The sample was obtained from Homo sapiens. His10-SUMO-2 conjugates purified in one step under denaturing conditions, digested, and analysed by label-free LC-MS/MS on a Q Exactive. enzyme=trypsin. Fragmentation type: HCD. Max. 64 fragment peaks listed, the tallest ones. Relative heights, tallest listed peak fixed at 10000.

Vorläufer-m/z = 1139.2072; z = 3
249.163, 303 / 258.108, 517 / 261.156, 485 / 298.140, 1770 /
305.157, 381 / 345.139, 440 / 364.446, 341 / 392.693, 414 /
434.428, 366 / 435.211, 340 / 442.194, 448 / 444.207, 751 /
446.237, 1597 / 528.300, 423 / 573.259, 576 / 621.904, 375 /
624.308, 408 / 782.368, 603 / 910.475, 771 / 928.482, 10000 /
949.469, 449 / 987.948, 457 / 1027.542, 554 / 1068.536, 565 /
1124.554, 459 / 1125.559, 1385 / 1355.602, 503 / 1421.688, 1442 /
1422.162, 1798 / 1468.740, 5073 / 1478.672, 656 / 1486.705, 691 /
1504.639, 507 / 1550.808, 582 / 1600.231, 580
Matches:
1. DTVQESYENVDSLESHIPSQEVPGTQVGQGGK at M+1 (confidence 90%)
Mods: none
Molecular formula: C143H224N40O57
Theoretical neutral mass: 3413.5859 Da
From protein: Zinc finger protein 263 (ZNF263, O14978)
Position in protein: 244-275
Taxon: Homo sapiens
Order taken from the database: D1-Q4, S6-V10, D11-I17, P18-E21, P23-V27, G28-Q29, G30-K32
Explained peaks: y10 928.482, y15 1468.740, b3-H2O 298.140, y5 446.237, y27^2+ 1421.688, y22^2+ 1125.559, y10-H2O 910.475, b4 444.207, b5 573.259, y11 1027.542, internal QE 258.108, y3 261.156, internal PSQE 442.194, internal QES 345.139